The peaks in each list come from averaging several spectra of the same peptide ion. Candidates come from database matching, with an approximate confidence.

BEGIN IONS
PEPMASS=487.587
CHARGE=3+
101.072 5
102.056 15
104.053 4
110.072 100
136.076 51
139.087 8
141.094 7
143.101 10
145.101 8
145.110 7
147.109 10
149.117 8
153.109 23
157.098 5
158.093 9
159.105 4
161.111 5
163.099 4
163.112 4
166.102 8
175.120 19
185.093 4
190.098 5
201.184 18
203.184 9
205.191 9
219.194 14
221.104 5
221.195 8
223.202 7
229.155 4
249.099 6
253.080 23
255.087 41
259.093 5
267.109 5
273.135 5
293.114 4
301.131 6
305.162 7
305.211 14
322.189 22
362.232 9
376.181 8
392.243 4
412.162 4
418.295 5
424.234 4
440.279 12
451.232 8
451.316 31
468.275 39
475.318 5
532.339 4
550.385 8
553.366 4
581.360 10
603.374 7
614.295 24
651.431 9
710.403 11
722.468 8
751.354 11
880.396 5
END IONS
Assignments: 175.120 = y1 | 322.189 = y2 | 451.232 = y3 | 614.295 = y4 | 751.354 = y5 | 376.181 = y5^2+ | 880.396 = y6 | 468.275 = b1 | 581.360 = b2 | 710.403 = b3 | 424.234 = b4^2+ | 158.093 = y1-NH3 | 305.162 = y2-NH3 | 440.279 = a1 | 553.366 = a2 | 249.099 = int. EH-H2O | 267.109 = int. EH | 273.135 = int. HY-CO | 293.114 = int. YE | 301.131 = int. HY | 102.056 = imm E | 110.072 = imm H | 136.076 = imm Y | 305.211 = cleaved tag
Shortlist:
* (itraq8)-YLEHYEFR (prob. 99%)
Mods: an iTRAQ 8-plex tag on the N-terminus | Molecular formula: C62[13C]7H97N16[15N]O18 | Explained intensity: 52% | Backbone bonds with an ion: 7 of 7 | Source protein: Aerobic glycerol-3-phosphate dehydrogenase (glpD, P13035) | Taxon: Escherichia coli

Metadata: The biological material was derived from Escherichia coli. The spectra were recorded with HCD fragmentation.